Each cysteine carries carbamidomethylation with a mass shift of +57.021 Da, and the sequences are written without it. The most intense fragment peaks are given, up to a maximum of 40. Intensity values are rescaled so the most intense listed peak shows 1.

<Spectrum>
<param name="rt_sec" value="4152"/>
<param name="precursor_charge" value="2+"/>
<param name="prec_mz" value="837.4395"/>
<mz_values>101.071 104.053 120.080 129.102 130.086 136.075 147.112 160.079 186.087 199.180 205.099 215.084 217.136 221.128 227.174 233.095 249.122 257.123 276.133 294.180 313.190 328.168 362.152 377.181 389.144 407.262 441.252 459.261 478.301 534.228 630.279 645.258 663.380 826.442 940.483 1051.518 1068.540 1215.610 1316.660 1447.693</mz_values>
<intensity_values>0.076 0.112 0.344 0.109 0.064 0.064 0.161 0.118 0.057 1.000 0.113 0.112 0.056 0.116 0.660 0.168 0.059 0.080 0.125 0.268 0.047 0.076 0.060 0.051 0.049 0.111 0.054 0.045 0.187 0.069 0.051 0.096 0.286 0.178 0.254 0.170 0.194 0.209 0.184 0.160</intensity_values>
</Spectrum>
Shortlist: {"LIMTFQNYGQALFK": "99%"}
Elemental formula: C79H120N18O20S
Monoisotopic mass: 1672.8647 Da
Mass error: -0.2 ppm
Bond coverage: 11 of 13
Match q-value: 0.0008
Species: Homo sapiens
Precursor neutral mass: 1672.864 Da
Order not shown by the fragments: G9-Q10
Matched peaks: imm Q = 101.071; imm M = 104.053; imm F = 120.080; y1-H2O = 129.102; y1-NH3 = 130.086; imm Y = 136.075; y1 = 147.112; internal GQ = 186.087; a2 = 199.180; internal MT-CO = 205.099; internal MT-H2O = 215.084; internal TF-CO = 221.128; b2 = 227.174; internal MT = 233.095; internal TF = 249.122; internal GQA = 257.123; internal FQ = 276.133; y2 = 294.180; internal TFQ = 377.181; y3 = 407.262; b4-H2O = 441.252; b4 = 459.261; y4 = 478.301; y6 = 663.380; y7 = 826.442; y8 = 940.483; y9-NH3 = 1051.518; y9 = 1068.540; y10 = 1215.610; y11 = 1316.660; y12 = 1447.693

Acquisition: The biological source of the sample is Homo sapiens. Recorded for this sample: strain: HepG2; material: cells; genotype: FLAG-tagged Fam20C overexpression; extract: anti-FLAG immunoprecipitation, in-gel digest. Protease for the digest: trypsin. MS2 spectra: HCD, acquired on Q Exactive.